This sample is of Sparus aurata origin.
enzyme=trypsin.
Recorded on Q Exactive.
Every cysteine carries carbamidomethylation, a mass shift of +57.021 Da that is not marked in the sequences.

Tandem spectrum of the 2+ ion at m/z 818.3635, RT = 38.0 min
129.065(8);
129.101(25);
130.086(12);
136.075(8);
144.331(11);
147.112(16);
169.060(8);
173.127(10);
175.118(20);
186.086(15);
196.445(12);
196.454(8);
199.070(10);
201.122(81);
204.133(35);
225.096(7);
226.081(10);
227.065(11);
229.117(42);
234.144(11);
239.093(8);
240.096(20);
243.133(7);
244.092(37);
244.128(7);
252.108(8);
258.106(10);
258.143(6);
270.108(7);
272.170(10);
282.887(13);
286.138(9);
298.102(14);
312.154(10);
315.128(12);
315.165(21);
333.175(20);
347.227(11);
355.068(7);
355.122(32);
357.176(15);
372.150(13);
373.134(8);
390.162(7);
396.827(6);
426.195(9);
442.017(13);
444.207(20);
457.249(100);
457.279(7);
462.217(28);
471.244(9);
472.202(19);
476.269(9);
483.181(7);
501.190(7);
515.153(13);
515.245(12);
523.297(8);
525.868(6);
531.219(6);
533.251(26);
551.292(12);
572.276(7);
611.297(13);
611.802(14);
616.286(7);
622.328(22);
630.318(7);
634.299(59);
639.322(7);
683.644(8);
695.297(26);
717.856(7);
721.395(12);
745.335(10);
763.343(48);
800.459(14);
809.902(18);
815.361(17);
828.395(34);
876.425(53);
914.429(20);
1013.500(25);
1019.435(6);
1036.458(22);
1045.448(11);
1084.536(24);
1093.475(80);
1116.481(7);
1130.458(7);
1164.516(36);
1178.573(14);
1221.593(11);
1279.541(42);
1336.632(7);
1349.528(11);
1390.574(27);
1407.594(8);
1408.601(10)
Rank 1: VEQDAGCLETAEEGK, secure, 99%
Molecular formula: C65H106N18O29S | Calculated mass: 1634.7094 Da | Precursor error: +1.9 ppm | Explained intensity: 55% | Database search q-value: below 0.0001 | Protein match: Myosin-9 (MYH9, A0A671YF00) | Observed mass: 1634.712 Da
Fragment assignments:
ion	m/z
y1	147.11
y2	204.13
y3	333.18
y4	462.22
y5	533.25
y6	634.30
y7	763.34
y8	876.43
y9	1036.46
y10	1093.48
y11	1164.52
y12	1279.54
y13	1407.59
b2	229.12
b3	357.18
b4	472.20
y1-18	129.10
y1-17	130.09
y3-18	315.17
y4-18	444.21
y5-18	515.25
y6-18	616.29
y7-18	745.34
y9-17	1019.44
y13-17	1390.57
y13-18(2+)	695.30
a2	201.12
AG internal	129.07
EQ-18 internal	240.10
LE internal	243.13
QD internal	244.09
EQ internal	258.11
QDA internal	315.13
EQD-18 internal	355.12
QDAG internal	372.15
EQD internal	373.13
y13 13C	1408.60